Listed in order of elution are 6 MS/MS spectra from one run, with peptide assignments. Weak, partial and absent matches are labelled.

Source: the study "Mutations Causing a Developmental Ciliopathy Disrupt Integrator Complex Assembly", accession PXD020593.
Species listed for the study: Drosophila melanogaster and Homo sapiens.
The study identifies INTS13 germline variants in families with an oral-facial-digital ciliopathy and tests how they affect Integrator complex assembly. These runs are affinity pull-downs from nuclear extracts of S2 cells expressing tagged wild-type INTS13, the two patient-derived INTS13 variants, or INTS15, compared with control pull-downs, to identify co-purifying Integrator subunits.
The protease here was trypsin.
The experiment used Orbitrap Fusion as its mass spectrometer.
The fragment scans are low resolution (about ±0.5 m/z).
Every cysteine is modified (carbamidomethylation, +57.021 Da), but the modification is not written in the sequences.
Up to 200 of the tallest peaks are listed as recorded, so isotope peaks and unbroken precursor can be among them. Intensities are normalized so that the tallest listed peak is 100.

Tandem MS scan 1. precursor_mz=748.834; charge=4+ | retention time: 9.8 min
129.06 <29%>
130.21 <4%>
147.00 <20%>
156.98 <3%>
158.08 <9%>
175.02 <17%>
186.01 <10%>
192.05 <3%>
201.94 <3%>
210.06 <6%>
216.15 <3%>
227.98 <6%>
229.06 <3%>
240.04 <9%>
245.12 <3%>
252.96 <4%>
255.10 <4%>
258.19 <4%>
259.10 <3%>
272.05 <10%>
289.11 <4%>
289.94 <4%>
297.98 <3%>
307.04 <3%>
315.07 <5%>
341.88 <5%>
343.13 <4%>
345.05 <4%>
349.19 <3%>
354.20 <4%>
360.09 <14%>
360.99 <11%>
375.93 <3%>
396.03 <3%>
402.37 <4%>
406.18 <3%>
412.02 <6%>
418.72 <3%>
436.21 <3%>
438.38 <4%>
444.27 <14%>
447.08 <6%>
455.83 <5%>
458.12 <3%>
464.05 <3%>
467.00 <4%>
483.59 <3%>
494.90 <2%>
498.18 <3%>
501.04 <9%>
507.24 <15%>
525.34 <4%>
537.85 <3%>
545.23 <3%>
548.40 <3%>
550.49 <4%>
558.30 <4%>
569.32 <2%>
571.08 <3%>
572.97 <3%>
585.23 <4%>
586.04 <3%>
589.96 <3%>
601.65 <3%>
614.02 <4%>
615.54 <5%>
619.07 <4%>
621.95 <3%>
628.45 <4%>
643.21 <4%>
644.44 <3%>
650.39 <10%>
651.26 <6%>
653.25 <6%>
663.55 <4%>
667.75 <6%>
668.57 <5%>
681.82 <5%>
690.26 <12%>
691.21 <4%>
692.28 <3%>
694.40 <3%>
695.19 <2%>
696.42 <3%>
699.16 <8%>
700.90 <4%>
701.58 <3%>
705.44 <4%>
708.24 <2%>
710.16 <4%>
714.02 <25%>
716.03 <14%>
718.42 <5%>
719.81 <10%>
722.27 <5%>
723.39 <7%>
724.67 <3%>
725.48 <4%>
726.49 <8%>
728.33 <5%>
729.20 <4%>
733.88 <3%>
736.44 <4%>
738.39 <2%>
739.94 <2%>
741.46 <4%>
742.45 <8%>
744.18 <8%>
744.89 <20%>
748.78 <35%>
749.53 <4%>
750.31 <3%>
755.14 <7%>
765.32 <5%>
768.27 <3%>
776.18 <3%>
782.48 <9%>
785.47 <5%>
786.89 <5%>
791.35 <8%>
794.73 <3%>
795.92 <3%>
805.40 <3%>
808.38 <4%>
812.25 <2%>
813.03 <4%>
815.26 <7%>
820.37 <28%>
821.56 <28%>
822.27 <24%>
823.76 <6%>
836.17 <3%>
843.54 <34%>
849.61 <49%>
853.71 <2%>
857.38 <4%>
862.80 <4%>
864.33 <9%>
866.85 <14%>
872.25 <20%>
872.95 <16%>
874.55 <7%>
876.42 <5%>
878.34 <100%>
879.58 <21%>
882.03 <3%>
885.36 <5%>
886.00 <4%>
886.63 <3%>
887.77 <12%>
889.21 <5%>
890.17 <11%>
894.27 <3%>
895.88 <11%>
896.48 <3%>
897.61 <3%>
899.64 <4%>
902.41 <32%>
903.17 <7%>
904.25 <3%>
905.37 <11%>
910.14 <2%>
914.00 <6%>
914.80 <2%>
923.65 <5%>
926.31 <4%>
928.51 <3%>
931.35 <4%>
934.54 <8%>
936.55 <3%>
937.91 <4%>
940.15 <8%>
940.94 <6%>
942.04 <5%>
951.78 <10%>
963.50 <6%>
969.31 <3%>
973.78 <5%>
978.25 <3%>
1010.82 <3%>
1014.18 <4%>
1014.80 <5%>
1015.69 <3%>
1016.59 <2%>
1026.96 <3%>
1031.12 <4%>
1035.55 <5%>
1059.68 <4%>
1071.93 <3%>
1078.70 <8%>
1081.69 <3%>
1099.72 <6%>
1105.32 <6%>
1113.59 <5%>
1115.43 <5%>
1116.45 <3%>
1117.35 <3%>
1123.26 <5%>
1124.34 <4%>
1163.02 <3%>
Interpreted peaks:
  349.19 y3 +SSR
  436.21 y4 +S
  507.24 y5 +A
  444.27 y8^2 +HQD
  1115.43 y10 +NN
  821.56 y15^2
  878.34 y24^3
  158.08 y1-17
  272.05 b3-18
  716.03 b14-18^2
  147.00 a2
  175.02 y1 or b2
  791.35 y21^3 or b22^3
  820.37 y22^3 or b9-17
  1116.45 y10 M+1
What it could be:
#1 SSN[+0.9840]ASSSQSQEEKPTSQLNNHQDASSSR	very low, 35%
#2 SSNASSSQ[+0.9840]SQEEKPTSQLNNHQDASSSR	very low, 30%
#3 SSNASSSQSQ[+0.9840]EEKPTSQLNNHQDASSSR	very low, 20%
#4 something else	very low, 15%
Positional isomers that this scan does not fully resolve.
Neutral mass: 2991.307 Da

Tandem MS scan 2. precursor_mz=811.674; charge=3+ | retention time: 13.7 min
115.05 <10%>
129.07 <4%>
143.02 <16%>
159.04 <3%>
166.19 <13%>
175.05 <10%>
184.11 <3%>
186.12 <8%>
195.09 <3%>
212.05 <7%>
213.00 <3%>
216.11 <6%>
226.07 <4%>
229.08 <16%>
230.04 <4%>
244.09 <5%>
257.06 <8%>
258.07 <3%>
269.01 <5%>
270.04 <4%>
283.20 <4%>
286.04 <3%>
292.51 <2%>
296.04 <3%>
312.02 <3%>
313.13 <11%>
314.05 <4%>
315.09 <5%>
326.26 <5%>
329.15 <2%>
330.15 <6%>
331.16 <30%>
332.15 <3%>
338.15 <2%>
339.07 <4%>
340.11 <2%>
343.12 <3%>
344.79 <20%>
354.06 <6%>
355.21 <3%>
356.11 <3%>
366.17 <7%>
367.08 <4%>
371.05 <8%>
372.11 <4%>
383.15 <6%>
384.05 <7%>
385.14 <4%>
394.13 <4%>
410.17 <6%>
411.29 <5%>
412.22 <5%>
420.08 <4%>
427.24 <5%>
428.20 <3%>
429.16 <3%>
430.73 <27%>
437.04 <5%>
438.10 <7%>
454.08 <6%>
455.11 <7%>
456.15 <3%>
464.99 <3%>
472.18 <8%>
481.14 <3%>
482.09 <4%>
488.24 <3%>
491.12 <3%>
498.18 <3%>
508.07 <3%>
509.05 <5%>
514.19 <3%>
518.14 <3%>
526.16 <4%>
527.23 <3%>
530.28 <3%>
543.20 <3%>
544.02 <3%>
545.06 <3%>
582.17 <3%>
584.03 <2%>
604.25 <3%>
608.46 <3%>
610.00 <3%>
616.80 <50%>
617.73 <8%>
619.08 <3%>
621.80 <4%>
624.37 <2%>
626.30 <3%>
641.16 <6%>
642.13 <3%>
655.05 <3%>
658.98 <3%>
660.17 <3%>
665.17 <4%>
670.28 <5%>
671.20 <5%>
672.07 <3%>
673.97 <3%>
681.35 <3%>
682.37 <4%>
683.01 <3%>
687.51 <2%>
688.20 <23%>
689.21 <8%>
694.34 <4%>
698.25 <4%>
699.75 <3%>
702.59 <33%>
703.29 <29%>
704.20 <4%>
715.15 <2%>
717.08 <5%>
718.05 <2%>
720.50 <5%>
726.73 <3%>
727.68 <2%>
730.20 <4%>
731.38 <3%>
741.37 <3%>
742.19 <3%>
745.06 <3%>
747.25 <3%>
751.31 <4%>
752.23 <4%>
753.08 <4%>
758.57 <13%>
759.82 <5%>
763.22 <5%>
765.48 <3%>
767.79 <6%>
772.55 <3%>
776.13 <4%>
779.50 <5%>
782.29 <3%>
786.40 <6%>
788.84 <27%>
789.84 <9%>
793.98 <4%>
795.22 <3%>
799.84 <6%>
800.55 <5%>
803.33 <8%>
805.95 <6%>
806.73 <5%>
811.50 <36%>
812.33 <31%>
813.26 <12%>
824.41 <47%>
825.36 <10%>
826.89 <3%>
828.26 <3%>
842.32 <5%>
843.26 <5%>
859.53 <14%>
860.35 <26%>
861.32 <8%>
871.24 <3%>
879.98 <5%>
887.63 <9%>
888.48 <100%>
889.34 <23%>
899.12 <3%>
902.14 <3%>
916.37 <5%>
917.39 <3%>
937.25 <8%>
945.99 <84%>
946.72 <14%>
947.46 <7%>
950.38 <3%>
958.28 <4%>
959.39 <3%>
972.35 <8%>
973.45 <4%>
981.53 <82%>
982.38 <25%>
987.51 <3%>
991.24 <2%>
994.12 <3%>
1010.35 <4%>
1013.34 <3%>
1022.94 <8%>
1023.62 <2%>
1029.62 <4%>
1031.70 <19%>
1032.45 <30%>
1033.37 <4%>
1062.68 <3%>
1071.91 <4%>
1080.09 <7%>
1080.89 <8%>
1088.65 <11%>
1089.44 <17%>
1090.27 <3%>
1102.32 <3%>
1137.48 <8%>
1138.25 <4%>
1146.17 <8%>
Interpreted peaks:
  175.05 y1 +R
  331.16 y2 +R
  166.19 y2^2
  688.20 y6
  344.79 y6^2
  803.33 y7 +N[+0.9840]
  860.35 y8 +G
  430.73 y8^2
  616.80 y11^2 +WAD
  702.59 y13^2 +GD
  788.84 y15^2 +GD
  824.41 y16^2 +A
  888.48 y18^2 +GA
  945.99 y19^2 +D
  981.53 y20^2 +A
  1031.70 y21^2 +T
  1089.44 y22^2 +N
  1146.17 y23^2 +N
  143.02 b2 +AA
  257.06 b3 +N
  472.18 b5 +NT
  543.20 b6 +A
  313.13 y2-18
  972.35 y20-18^2
  115.05 a2
  229.08 a3
  159.04 imm(W)
  689.21 y6 M+1
  861.32 y8 M+1
What it could be:
#1 AANNTADGAAGDGDWADGN[+0.9840]GNADRR	fairly high, 90%
Formula: C94H141N35O42; Explained intensity: 45%; Neutral mass: 2432.000 Da

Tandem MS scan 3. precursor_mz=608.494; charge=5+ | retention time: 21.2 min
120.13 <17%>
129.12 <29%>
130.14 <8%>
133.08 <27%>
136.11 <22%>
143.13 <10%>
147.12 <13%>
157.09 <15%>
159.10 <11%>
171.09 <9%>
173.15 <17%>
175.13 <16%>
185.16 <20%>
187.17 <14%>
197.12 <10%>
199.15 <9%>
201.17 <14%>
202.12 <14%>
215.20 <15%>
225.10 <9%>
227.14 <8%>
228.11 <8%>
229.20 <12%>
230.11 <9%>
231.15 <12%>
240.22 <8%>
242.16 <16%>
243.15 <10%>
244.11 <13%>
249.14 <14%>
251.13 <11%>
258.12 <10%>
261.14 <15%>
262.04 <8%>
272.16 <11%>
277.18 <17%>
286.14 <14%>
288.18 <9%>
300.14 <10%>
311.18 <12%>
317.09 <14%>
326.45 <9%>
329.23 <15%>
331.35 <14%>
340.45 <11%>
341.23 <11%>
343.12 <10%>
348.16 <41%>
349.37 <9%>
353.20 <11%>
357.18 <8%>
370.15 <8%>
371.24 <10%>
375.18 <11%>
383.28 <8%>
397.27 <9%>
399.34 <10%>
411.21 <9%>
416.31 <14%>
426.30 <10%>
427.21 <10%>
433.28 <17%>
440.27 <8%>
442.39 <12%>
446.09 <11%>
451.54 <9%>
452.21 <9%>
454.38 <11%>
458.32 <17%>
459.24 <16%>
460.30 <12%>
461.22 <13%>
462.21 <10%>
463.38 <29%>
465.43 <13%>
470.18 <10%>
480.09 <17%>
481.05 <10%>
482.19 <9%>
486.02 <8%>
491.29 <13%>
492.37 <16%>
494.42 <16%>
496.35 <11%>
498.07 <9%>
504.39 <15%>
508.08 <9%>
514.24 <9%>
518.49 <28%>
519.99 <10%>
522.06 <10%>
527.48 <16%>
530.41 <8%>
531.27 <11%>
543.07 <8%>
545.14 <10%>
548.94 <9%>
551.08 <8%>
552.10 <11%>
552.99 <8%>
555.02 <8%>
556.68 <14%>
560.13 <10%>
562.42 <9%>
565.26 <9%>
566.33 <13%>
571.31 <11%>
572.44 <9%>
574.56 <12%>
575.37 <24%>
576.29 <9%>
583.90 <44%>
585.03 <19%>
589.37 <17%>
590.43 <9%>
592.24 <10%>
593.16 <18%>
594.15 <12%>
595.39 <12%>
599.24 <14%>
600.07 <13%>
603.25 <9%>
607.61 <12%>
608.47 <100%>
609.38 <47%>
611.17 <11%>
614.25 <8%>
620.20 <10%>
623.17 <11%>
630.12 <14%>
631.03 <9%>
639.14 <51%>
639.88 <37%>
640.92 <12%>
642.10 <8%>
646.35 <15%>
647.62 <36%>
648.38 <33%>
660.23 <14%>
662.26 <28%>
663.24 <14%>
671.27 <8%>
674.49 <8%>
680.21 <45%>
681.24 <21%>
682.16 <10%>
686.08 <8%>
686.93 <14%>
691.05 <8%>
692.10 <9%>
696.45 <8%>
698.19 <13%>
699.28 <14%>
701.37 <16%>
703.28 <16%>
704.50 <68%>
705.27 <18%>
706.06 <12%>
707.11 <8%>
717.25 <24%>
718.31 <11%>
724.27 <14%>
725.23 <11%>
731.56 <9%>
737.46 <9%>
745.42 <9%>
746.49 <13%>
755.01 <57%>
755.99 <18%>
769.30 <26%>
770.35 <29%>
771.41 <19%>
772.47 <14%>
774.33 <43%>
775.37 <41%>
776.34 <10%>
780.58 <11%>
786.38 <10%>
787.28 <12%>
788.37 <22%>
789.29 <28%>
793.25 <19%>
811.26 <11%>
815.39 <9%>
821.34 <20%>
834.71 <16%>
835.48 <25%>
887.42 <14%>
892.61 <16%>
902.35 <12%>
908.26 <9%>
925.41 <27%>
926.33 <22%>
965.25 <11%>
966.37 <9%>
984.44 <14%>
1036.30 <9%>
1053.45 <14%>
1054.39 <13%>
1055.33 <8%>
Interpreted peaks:
  147.12 y1 +K
  416.31 y3 +LR
  646.35 y5 +TE
  717.25 y6 +A
  788.37 y7 +A
  925.41 y8 +H
  1053.45 y9 +Q
  583.90 y10^2 +L
  755.01 y13^2 +TLQ
  892.61 y15^2 +DC
  611.17 b5
  129.12 y1-18
  680.21 b6-18 or y18-18^3
  718.31 y6 M+1
What it could be:
#1 ECAHLSLN[+0.9840]GASNDCTLQLQHAATELRK	fairly high, 95%
Formula: C124H204N40O45S2; Explained intensity: 11%; Neutral mass: 3037.434 Da

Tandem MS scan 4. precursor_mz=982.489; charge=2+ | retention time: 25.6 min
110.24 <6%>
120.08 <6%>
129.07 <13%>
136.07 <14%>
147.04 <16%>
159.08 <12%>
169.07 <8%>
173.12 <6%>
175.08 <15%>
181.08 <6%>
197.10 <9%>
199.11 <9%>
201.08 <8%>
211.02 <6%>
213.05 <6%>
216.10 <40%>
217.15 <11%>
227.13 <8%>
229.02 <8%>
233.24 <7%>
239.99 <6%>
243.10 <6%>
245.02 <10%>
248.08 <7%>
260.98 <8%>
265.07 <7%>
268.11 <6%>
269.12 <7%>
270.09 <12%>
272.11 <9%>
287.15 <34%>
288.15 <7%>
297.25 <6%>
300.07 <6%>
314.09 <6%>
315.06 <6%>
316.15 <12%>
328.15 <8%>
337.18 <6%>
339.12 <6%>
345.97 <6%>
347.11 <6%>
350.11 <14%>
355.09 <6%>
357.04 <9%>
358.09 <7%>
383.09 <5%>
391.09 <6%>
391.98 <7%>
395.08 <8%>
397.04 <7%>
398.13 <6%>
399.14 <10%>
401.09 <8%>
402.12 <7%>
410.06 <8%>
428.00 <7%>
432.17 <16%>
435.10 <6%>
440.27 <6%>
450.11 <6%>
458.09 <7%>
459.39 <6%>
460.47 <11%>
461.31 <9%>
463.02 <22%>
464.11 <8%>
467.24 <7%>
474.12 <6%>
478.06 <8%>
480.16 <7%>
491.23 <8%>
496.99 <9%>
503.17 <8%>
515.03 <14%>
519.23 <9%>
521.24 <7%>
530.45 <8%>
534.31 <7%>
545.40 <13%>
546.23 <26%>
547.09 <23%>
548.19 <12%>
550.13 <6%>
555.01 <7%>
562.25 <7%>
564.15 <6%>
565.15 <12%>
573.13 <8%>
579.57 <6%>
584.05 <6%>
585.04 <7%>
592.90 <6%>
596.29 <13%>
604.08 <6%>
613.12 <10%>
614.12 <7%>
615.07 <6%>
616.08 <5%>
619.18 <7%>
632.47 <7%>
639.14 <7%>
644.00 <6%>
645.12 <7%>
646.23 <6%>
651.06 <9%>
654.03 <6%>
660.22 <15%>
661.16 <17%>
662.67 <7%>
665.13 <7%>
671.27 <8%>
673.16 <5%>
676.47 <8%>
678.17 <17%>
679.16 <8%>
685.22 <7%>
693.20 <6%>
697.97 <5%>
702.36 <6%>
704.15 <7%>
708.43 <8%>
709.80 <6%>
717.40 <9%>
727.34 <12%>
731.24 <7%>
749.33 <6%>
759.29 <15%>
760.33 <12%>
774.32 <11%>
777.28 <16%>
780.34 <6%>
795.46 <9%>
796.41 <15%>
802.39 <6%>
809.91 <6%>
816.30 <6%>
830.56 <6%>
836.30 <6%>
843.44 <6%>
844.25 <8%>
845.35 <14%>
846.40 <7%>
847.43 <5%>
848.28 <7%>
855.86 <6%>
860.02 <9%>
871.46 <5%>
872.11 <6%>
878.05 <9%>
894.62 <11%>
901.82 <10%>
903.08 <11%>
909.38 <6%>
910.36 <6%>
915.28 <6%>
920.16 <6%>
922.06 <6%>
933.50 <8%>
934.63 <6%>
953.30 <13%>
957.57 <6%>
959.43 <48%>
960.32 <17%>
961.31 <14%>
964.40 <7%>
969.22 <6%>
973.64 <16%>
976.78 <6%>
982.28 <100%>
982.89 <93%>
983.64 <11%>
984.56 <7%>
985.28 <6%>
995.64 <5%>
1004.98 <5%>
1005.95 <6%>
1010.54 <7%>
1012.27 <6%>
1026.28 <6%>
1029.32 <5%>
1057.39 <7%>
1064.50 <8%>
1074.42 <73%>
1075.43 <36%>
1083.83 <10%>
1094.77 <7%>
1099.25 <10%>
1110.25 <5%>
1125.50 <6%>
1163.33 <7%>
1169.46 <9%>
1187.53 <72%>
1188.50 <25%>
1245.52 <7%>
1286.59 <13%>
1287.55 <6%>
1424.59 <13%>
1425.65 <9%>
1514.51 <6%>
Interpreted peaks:
  175.08 y1 +R
  288.15 y2 +I
  546.23 y6
  774.32 y8 +EV
  959.43 y10 +GQ
  1074.42 y11 +N[+0.9840]
  1187.53 y12 +L
  1286.59 y13 +V
  644.00 y13^2
  216.10 b2 +SQ
  287.15 b3 +A
  450.11 b4 +Y
  565.15 b5 +D
  678.17 b6 +L
  777.28 b7 +V
  1057.39 y11-17
  269.12 b3-18
  660.22 b6-18
  661.16 b6-17
  759.29 b7-18
  749.33 a7
  270.09 b3-17 or y2-18
  432.17 y4 or b4-18
  973.64 prec-18^2
  136.07 imm(Y)
  679.16 b6 M+1
  960.32 y10 M+1
  1075.43 y11 M+1
  1188.50 y12 M+1
  1287.55 y13 M+1
What it could be:
#1 SQAYDLVLN[+0.9840]GQEVGGGSIR	high, 98%
Formula: C83H134N24O31; Explained intensity: 29%; Neutral mass: 1962.963 Da

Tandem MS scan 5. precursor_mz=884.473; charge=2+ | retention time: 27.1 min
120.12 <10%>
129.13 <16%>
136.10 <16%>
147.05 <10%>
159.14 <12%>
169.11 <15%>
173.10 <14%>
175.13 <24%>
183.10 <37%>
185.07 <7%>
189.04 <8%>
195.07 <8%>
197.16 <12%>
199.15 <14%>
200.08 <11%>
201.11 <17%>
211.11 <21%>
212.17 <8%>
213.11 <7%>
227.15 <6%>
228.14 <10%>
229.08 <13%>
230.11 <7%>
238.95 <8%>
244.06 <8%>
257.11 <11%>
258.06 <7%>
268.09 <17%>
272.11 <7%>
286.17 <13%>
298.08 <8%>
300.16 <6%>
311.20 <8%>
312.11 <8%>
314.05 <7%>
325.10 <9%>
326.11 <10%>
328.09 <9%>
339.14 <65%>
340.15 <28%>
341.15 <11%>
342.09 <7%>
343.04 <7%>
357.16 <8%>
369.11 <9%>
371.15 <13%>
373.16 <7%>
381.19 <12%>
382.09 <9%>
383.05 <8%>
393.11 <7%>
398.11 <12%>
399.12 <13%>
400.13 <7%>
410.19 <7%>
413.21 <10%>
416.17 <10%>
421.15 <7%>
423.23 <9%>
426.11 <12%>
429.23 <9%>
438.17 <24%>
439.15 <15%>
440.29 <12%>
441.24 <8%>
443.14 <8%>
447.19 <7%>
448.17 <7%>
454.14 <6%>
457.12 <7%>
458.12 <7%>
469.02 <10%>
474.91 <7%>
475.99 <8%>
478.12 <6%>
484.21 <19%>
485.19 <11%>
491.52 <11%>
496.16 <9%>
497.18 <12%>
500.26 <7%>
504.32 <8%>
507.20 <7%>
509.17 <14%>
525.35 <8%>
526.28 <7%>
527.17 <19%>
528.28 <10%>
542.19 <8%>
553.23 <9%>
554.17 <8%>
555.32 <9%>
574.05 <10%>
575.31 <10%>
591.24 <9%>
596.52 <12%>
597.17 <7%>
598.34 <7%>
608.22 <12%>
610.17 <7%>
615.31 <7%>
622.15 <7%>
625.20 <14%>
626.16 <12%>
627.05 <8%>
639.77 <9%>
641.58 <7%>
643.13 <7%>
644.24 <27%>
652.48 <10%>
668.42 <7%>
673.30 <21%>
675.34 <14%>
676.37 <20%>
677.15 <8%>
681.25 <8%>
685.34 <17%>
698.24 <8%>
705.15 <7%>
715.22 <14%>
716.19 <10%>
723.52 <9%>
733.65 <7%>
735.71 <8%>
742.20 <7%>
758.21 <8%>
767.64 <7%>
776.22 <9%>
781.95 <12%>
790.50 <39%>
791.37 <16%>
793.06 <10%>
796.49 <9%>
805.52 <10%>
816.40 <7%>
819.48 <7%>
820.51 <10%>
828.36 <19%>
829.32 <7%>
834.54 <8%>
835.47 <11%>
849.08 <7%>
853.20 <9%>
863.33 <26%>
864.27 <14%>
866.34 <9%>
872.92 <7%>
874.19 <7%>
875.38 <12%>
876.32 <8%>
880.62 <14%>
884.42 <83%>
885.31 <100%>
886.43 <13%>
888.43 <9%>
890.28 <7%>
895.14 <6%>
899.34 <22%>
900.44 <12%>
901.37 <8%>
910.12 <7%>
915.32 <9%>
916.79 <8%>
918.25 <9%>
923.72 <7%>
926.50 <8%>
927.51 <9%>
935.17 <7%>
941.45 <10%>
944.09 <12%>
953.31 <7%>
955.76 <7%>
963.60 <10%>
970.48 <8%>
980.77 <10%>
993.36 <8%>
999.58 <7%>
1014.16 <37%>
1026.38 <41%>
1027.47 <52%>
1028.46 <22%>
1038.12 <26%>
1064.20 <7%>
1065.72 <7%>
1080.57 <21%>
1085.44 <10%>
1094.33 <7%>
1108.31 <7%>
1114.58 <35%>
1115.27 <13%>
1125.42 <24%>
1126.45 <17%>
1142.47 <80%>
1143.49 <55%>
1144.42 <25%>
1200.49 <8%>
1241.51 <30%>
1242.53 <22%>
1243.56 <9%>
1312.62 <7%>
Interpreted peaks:
  175.13 y1 +R
  484.21 y4 +PLV
  644.24 y5 +C
  715.22 y6 +A
  828.36 y7 +L
  899.34 y8 +A
  970.48 y9 +A
  1027.47 y10 +G
  1142.47 y11 +N[+0.9840]
  1241.51 y12 +V
  790.50 y15^2 +PIQ
  189.04 b2 +TS
  399.12 b4 +PI
  527.17 b5 +Q
  509.17 b5-18
  608.22 b6-18
  371.15 a4
  875.38 prec-18^2
  829.32 y7 M+1
  900.44 y8 M+1
  1028.46 y10 M+1
  1143.49 y11 M+1
  1242.53 y12 M+1
What it could be:
#1 TSPIQVN[+0.9840]GAALACPLVR	high, 98%
Formula: C76H130N22O24S; Explained intensity: 21%; Neutral mass: 1766.931 Da

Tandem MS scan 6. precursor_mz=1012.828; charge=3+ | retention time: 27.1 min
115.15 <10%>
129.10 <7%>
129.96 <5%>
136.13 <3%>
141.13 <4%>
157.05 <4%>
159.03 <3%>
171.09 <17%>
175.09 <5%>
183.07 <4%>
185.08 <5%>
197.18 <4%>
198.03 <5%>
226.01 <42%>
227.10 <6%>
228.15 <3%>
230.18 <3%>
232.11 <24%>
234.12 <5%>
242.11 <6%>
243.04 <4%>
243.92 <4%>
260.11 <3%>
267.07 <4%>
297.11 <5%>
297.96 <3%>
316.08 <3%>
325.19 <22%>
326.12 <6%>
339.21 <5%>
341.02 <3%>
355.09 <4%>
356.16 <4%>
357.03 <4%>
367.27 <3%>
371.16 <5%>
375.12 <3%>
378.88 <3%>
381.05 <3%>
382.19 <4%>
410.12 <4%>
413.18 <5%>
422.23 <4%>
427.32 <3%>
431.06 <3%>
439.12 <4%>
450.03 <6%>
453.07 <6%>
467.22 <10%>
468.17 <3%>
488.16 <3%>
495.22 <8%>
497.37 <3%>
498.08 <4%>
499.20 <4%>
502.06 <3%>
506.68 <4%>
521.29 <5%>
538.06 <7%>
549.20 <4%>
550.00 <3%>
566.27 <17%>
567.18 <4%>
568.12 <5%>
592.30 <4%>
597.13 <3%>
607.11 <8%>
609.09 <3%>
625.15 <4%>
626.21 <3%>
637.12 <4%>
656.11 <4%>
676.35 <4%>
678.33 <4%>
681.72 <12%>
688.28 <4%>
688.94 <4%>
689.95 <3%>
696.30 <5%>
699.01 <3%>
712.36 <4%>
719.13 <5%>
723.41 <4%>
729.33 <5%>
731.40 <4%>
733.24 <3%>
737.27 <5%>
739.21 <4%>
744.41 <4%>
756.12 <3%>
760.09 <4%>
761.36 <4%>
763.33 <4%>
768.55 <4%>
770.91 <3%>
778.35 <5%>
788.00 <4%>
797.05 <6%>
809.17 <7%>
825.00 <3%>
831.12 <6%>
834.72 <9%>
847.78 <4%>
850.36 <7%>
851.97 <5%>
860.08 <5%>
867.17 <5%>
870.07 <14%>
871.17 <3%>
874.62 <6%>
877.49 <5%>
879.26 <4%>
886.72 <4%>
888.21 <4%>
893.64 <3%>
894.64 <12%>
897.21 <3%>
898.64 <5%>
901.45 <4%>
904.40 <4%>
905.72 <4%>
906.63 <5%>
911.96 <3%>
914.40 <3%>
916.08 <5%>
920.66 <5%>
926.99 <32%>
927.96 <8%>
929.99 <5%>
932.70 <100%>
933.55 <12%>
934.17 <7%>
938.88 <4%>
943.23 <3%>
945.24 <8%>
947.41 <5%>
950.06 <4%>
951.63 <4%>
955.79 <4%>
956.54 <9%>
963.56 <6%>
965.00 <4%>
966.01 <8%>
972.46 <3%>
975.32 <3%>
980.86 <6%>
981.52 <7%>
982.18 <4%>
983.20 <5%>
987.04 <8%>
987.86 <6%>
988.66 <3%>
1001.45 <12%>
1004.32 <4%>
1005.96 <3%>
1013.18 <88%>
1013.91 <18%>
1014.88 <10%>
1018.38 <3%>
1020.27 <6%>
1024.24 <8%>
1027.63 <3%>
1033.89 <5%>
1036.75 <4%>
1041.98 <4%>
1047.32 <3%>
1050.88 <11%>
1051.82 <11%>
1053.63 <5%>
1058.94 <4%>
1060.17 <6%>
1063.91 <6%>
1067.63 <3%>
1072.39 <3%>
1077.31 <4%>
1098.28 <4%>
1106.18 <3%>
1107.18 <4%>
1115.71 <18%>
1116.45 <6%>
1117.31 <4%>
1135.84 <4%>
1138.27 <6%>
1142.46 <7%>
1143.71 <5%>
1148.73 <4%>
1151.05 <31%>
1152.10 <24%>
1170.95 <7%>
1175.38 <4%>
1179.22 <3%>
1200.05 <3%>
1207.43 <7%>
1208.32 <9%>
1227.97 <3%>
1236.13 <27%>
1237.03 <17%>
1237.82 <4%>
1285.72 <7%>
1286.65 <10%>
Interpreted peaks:
  175.09 y1 +R
  232.11 y2 +G
  681.72 y12^2
  870.07 y15^2 +FND
  987.04 y17^2 +YA
  1050.88 y18^2 +Q
  1115.71 y19^2 +E
  1151.05 y20^2 +A
  1236.13 y22^2 +GL
  932.70 y25^3 +PQV
  956.54 y26^3 +A
  171.09 b2 +LG
  242.11 b3 +A
  339.21 b4 +P
  467.22 b5 +Q
  566.27 b6 +V
  136.13 imm(Y)
  468.17 b5 M+1
  567.18 b6 M+1
What it could be:
#1 LGAPQVGLAEQYAFNDRDEISTNISN[+0.9840]GR	fairly high, 90%
#2 LGAPQVGLAEQYAFNDRDEISTN[+0.9840]ISNGR	very low, 5%
Positional isomers that this scan does not fully resolve.
Formula: C129H202N38O47; Explained intensity: 23%; Neutral mass: 3035.462 Da